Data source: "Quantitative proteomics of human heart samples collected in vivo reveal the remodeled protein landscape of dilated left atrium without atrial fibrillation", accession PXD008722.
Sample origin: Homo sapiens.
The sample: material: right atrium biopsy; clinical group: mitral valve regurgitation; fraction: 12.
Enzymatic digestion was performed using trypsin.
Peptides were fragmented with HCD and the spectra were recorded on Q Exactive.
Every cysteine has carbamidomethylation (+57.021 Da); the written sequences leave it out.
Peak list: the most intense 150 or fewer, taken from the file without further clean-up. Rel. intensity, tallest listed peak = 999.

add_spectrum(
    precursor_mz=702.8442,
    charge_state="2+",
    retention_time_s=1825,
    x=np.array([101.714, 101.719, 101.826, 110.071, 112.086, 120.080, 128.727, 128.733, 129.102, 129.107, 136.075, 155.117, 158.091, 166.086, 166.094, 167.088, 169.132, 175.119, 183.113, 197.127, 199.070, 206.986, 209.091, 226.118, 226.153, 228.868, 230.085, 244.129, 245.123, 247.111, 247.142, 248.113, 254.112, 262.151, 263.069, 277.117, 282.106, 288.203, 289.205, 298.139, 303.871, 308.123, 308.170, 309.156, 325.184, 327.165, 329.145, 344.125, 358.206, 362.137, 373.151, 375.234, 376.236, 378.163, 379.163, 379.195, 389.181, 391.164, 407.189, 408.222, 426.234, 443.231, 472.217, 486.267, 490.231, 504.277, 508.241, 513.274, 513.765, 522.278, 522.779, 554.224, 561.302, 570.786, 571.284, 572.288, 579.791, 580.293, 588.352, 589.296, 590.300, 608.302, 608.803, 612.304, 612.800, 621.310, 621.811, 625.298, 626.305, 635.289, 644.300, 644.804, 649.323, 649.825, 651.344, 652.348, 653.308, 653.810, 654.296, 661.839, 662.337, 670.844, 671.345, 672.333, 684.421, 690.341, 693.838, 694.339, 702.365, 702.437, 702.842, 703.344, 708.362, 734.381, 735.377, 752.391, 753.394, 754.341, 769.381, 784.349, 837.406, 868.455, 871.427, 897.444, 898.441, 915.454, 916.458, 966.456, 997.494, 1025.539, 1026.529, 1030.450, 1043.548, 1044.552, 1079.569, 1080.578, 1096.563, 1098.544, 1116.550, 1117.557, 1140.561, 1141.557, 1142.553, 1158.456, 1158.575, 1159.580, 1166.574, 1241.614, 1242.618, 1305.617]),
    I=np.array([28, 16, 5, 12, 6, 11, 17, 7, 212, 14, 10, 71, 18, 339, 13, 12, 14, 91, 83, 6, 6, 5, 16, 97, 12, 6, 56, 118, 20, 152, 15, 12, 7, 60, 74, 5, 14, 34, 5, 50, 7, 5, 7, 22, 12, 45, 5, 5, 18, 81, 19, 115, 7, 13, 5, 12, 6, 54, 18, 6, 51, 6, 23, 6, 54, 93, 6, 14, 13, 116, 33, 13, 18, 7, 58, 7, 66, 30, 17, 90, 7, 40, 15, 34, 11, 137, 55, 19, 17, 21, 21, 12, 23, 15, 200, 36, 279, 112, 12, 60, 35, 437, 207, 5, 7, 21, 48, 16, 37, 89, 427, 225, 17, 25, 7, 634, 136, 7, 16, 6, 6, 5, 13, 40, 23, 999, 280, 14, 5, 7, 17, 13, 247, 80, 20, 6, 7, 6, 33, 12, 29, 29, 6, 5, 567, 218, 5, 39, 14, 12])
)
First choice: VM(+15.99)DKYTFELSR, high
Monoisotopic mass: 1403.6755 Da
Precursor error: -1.2 ppm
Bonds covered: 10 of 10
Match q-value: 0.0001
Source protein: Vitamin D-binding protein (GC, P02774)
Observed mass: 1403.674 Da
Residues whose order the peaks leave open: none
Assigned peaks:
y_7	915.454
y_6	752.391
y_9	1158.575
precursor-CH4SO^2	670.844
precursor^2	702.842
y_7 13C	916.458
y_10^2	653.308
y_8	1043.548
precursor^2 13C	703.344
y_9 13C	1159.580
precursor-CH4SO^2 13C	671.345
y_5	651.344
b_2	247.111
y_10-CH4SO^2	621.310
y_6 13C	753.394
internal-DK	244.129
y_8^2	522.278
y_3	375.234
y_10^2 13C	653.810
y_4	504.277
y_1	175.119
b_5-CH4SO	589.296
b_2-CH4SO	183.113
b_3	362.137
y_8 13C	1044.552
internal-M(+15.99)D	263.069
y_9^2	579.791
y_2	262.151
y_10-CH4SO^2 13C	621.811
internal-M(+15.99)DK	391.164
b_4	490.231
b_4-CH4SO	426.234
b_3-CH4SO	298.139
precursor-H2O^2	693.838
y_7-H2O	897.444
y_10-CH4SO	1241.614
y_5 13C	652.348
y_8^2 13C	522.779
y_9^2 13C	580.293
y_9-H2O	1140.561
y_9-H2O 13C	1141.557
y_6-H2O	734.381
y_7-H2O 13C	898.441
b_4-H2O	472.217
y_10-H2O^2	644.300
b_6-CH4SO	690.341
b_5-H2O	635.289
y_2-NH3	245.123
internal-DKY	407.189
y_1-NH3	158.091
y_3-NH3	358.206
y_8-NH3	1026.529
precursor-H2O^2 13C	694.339
y_8-H2O^2	513.274
y_10-CH4SO 13C	1242.618
b_8-CH4SO	966.456
internal-TFE	378.163
internal-M(+15.99)DKY	554.224
y_8-NH3^2	513.765
b_8	1030.450
y_10	1305.617
b_2 13C	248.113
y_10-H2O^2 13C	644.804
F immonium	120.080
Y immonium	136.075
y_3 13C	376.236
y_8-H2O	1025.539
b_6	754.341
y_9-H2O^2	570.786
b_5-CH4SO 13C	590.300
b_7-CH4SO	837.406
internal-DKYT	508.241
y_9-H2O 13C2	1142.553
R-NH3 immonium	112.086
y_4-H2O	486.267
b_10-CH4SO	1166.574
internal-FE	277.117
b_3-H2O	344.125